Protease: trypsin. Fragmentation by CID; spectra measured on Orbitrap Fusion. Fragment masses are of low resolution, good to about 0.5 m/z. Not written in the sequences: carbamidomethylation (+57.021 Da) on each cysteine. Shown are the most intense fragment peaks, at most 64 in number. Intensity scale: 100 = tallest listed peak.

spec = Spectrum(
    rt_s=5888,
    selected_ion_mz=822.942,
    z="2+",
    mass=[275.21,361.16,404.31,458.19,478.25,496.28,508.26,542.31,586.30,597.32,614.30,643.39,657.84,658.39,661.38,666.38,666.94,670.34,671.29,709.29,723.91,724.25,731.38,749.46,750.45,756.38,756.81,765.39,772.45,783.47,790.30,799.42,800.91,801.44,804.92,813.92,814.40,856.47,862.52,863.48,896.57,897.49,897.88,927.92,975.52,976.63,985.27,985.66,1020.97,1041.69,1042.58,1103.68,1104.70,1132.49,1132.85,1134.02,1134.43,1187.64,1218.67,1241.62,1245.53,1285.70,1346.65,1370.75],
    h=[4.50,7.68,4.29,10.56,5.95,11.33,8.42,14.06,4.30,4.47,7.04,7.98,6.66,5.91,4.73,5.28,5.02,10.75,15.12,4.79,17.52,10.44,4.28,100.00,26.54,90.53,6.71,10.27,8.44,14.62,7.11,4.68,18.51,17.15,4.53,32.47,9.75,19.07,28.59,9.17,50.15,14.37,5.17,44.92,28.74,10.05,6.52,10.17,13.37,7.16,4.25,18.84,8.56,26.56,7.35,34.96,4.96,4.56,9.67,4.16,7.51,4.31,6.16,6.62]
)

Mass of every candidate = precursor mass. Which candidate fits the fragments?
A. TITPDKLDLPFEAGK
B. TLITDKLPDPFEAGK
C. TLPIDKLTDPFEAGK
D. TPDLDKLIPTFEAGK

Answer: D
Matched b and y ions: 6 for A, 6 for B, 7 for C and 16 for D.

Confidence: 99%
Peak annotations: 275.21 y3; 404.31 y4; 542.31 b5; 666.38 y12^2; 670.34 b6; 723.91 y13^2; 731.38 y7-H2O; 749.46 y7; 750.45 y7 isotope; 765.39 b7-H2O; 772.45 y14^2; 783.47 b7; 813.92 precursor-H2O^2; 862.52 y8; 863.48 y8 isotope; 896.57 b8; 897.49 b8 isotope; 975.52 y9; 1103.68 y10; 1104.70 y10 isotope; 1218.67 y11; 1241.62 b11; 1370.75 b12